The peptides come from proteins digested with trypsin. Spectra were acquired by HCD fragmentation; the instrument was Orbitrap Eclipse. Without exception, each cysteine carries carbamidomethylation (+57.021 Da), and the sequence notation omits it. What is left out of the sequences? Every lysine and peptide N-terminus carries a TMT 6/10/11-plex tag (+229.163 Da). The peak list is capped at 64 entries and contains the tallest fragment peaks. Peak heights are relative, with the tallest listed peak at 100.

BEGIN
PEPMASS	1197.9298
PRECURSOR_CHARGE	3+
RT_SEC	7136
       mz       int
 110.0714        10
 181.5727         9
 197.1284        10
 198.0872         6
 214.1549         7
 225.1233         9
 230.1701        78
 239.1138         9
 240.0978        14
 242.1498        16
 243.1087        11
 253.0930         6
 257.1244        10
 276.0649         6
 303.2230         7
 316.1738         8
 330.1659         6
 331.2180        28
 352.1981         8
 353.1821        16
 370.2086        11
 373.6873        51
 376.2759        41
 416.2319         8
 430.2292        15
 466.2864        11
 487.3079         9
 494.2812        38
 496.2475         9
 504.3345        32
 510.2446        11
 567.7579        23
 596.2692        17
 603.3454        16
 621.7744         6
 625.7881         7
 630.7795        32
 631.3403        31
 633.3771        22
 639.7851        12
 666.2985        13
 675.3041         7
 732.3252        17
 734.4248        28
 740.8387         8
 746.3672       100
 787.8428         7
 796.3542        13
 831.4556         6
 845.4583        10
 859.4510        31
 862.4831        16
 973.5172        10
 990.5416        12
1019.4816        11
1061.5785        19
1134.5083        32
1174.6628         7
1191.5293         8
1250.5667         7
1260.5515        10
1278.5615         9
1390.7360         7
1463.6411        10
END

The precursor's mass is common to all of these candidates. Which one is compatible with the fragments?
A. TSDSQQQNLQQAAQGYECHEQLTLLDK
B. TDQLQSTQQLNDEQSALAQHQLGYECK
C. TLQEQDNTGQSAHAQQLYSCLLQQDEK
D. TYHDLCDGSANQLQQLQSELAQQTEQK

Final answer: D, TYHDLCDGSANQLQQLQSELAQQTEQK.

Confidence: 99%
Annotated peaks:
110.0714 imm(H)
214.1549 QL-CO internal
230.1701 cleaved tag
242.1498 QL internal
243.1087 NQ internal
253.0930 HD internal
257.1244 QQ internal
276.0649 CD internal
303.2230 a1+
316.1738 b3++
330.1659 SEL internal
331.2180 b1+
370.2086 QLQ internal
373.6873 b4++
376.2759 y1+
430.2292 b5++
466.2864 a2+
487.3079 y2-NH3+
494.2812 b2+
504.3345 y2+
510.2446 b6++
567.7579 b7++
596.2692 b8++
603.3454 a3+
630.7795 b9-H2O++
631.3403 b3+
633.3771 y3+
639.7851 b9++
666.2985 b10-H2O++
675.3041 b10++
732.3252 b11++
734.4248 y4+
746.3672 b4+
787.8428 b12-NH3++
796.3542 b12++
831.4556 a5+
845.4583 y5-NH3+
859.4510 b5+
862.4831 y5+
973.5172 y6-NH3+
990.5416 y6+
1019.4816 b6+
1061.5785 y7+
1134.5083 b7+
1174.6628 y8+
1191.5293 b8+
1250.5667 a9+
1260.5515 b9-H2O+
1278.5615 b9+
1390.7360 y10+
1463.6411 b11+